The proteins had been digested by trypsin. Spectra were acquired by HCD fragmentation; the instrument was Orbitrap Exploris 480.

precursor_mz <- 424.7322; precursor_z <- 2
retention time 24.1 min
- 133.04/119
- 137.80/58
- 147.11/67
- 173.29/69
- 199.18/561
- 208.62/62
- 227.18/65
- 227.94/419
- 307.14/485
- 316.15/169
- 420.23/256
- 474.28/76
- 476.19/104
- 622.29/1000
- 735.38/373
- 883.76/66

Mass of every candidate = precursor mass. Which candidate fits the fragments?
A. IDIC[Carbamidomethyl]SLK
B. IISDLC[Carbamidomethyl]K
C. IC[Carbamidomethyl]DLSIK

B

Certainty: 98%
Fragment annotation: 133.04 immonium C(cam), 147.11 y1+, 199.18 a2+, 227.18 b2+, 307.14 y2+, 316.15 internal-ISD, 420.23 y3+, 622.29 y5+, 735.38 y6+